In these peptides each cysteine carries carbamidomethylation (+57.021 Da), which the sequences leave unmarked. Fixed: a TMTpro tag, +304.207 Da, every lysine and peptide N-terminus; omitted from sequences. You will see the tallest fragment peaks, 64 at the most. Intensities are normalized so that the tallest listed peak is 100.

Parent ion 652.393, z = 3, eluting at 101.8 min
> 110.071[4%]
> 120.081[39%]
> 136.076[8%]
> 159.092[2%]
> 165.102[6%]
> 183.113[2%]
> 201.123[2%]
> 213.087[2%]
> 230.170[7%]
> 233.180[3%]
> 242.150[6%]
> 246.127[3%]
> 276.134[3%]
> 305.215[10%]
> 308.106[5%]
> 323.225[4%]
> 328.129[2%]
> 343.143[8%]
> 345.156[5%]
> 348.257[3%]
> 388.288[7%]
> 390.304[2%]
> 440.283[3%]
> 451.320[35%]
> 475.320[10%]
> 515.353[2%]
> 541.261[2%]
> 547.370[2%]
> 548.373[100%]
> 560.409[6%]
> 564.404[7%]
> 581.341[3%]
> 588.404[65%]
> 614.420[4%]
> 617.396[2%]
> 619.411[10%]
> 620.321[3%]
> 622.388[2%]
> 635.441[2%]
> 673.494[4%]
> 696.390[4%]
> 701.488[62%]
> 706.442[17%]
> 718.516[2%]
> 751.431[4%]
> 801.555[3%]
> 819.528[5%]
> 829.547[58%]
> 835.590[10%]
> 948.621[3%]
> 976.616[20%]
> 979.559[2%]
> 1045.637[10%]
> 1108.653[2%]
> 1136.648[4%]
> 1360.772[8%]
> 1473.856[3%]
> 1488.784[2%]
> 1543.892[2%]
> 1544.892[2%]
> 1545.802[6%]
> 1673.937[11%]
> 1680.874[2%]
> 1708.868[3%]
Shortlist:
1) IGLIQFCLSAPK (99%)
PTMs: only the fixed ones | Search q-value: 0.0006 | Measured neutral mass: 1954.157 Da | Order taken from the database: I1-G2
Fragment assignments:
> 110.071[4%] (unassigned)
> 120.081[39%] (imm. F)
> 136.076[8%] (unassigned)
> 159.092[2%] (unassigned)
> 165.102[6%] (unassigned)
> 183.113[2%] (LS-H2O internal)
> 201.123[2%] (LS internal)
> 213.087[2%] (unassigned)
> 230.170[7%] (unassigned)
> 233.180[3%] (unassigned)
> 242.150[6%] (IQ internal)
> 246.127[3%] (unassigned)
> 276.134[3%] (QF internal)
> 305.215[10%] (tag ion)
> 308.106[5%] (FC internal)
> 323.225[4%] (unassigned)
> 328.129[2%] (unassigned)
> 343.143[8%] (unassigned)
> 345.156[5%] (unassigned)
> 348.257[3%] (unassigned)
> 388.288[7%] (unassigned)
> 390.304[2%] (a1)
> 440.283[3%] (unassigned)
> 451.320[35%] (y1)
> 475.320[10%] (b2)
> 515.353[2%] (unassigned)
> 541.261[2%] (unassigned)
> 547.370[2%] (unassigned)
> 548.373[100%] (y2)
> 560.409[6%] (a3)
> 564.404[7%] (unassigned)
> 581.341[3%] (unassigned)
> 588.404[65%] (b3)
> 614.420[4%] (unassigned)
> 617.396[2%] (unassigned)
> 619.411[10%] (y3)
> 620.321[3%] (unassigned)
> 622.388[2%] (unassigned)
> 635.441[2%] (unassigned)
> 673.494[4%] (a4)
> 696.390[4%] (unassigned)
> 701.488[62%] (b4)
> 706.442[17%] (y4)
> 718.516[2%] (unassigned)
> 751.431[4%] (unassigned)
> 801.555[3%] (a5)
> 819.528[5%] (y5)
> 829.547[58%] (b5)
> 835.590[10%] (unassigned)
> 948.621[3%] (a6)
> 976.616[20%] (b6)
> 979.559[2%] (y6)
> 1045.637[10%] (unassigned)
> 1108.653[2%] (a7)
> 1136.648[4%] (b7)
> 1360.772[8%] (unassigned)
> 1473.856[3%] (unassigned)
> 1488.784[2%] (unassigned)
> 1543.892[2%] (unassigned)
> 1544.892[2%] (unassigned)
> 1545.802[6%] (unassigned)
> 1673.937[11%] (unassigned)
> 1680.874[2%] (unassigned)
> 1708.868[3%] (unassigned)

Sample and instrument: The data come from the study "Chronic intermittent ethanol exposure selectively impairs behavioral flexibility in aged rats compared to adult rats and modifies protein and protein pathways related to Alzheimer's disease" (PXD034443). In terms of species, the sample is from Rattus norvegicus. The sample: material: hippocampus; time: young adult (8 weeks old at start); tmt mix: ethanol gavage and water gavage rats; fraction: 4. Enzyme used for proteolysis: trypsin. The data come from Q Exactive HF.